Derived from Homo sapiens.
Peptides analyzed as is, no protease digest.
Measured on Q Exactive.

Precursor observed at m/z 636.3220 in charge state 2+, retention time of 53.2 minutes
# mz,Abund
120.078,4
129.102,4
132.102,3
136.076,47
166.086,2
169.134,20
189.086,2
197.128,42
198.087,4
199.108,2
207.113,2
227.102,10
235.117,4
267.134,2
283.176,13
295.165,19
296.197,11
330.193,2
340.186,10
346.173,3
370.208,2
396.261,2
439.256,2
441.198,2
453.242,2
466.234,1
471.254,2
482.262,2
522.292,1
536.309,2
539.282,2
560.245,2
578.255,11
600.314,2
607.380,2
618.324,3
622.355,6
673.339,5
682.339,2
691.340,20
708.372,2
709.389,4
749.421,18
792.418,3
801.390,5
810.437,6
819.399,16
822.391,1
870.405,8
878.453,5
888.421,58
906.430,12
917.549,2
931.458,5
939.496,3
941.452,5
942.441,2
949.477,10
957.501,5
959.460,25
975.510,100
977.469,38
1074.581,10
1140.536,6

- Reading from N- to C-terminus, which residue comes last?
  Leucine or isoleucine, L/I.

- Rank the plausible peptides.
  HPIDDLQSAYL (high, 99%)

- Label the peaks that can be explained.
  132.102 -> y1; 136.076 -> Y immonium; 235.117 -> b2; 295.165 -> y2; 330.193 -> b3-H2O; 346.173 -> b6^2; 441.198 -> int(PIDD); 560.245 -> b5-H2O; 578.255 -> b5; 682.339 -> int(PIDDLQ); 691.340 -> b6; 801.390 -> b7-H2O; 819.399 -> b7; 888.421 -> b8-H2O; 906.430 -> b8; 949.477 -> a9; 959.460 -> b9-H2O; 977.469 -> b9; 1140.536 -> b10
Probable second peptide in the scan: VPVPELPGKSTF, charge 2, m/z 635.86; its peaks: 166.086 -> y1; 197.128 -> b2; 267.134 -> y2; 296.197 -> b3; 482.262 -> y4; 522.292 -> b5; 539.282 -> y5; 749.421 -> y7; 917.549 -> b9; 975.510 -> y9; 1074.581 -> y10